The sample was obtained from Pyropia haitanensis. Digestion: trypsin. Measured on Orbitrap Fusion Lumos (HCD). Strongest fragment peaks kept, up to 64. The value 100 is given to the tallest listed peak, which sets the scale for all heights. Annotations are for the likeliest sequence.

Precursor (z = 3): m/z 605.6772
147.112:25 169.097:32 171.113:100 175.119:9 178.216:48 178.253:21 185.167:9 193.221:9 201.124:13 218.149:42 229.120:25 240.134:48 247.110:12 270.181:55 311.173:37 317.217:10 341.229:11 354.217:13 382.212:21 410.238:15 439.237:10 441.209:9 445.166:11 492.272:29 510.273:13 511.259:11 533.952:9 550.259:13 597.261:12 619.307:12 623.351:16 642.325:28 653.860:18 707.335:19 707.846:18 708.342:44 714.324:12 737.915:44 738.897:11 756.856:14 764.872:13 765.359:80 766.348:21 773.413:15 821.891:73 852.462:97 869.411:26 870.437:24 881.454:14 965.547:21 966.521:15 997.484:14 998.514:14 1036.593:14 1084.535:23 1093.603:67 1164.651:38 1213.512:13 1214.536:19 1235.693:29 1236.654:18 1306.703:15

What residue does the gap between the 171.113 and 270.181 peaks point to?
The gap equals 99.068 and corresponds to valine (V), which has a residue mass of 99.068.

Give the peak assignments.
y1 147.11; b2 171.11; APA internal 240.13; b3 270.18; APAA internal 311.17; PAAAA internal 382.21; y10-17(2+) 510.27; y6 642.33; y14(2+) 653.86; y16(2+) 737.92; y17(2+) 773.41; y8 852.46; y9 965.55; y10 1036.59; y11 1093.60; y12 1164.65; y13 1235.69; y14 1306.70

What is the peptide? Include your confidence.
{"AVVAPAAAAGALPIHEAASK": "99%"}

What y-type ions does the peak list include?
y1, y6, y8, y9, y10, y11, y12, y13, y14, y16 and y17.

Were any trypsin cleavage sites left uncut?
The peptide contains none.

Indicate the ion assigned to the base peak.
Peak at m/z 171.113, assigned b2: the first 2 residues (AV), charge 1+.

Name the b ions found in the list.
b2 and b3.